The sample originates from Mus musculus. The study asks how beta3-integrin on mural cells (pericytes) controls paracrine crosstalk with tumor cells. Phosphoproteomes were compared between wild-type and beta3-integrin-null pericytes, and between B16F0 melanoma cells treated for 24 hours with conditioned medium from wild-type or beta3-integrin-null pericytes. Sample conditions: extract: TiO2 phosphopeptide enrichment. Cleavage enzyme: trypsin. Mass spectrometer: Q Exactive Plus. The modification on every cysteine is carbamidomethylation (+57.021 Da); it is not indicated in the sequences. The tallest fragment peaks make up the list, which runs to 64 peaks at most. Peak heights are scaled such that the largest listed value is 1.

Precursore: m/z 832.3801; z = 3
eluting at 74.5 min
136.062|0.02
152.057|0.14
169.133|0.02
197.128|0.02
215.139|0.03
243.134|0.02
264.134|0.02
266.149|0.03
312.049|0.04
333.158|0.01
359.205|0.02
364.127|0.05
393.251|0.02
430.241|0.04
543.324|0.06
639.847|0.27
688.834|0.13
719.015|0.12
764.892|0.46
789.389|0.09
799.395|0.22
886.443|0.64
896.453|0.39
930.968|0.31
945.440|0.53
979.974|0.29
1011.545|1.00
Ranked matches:
1) LEPVS[Phospho]PPS[Phospho]PPHADPELELAPSR | 90%
Monoisotopic mass: 2494.1182 Da
Matched intensity: 57%
Backbone bonds with an ion: 7 of 21
Source protein: Nuclear receptor corepressor 2 (Ncor2, Q9WU42)
Protein positions: 145-166
Species: Mus musculus
Residues whose order the peaks leave open: L1-E2, P3-S5, P6-S8, P9-D13, P14-E17, P20-R22
Fragment annotation:
* 169.133 = int. PV-28
* 197.128 = int. PV
* 215.139 = a(2)
* 243.134 = b(2)
* 359.205 = y(3)
* 364.127 = int. PVS[Phospho]
* 430.241 = y(4)
* 543.324 = y(5)
* 764.892 = y(14)(2+)
* 799.395 = y(15)-98(2+)
* 896.453 = y(17)-98(2+)
* 945.440 = y(17)(2+)
* 1011.545 = y(9)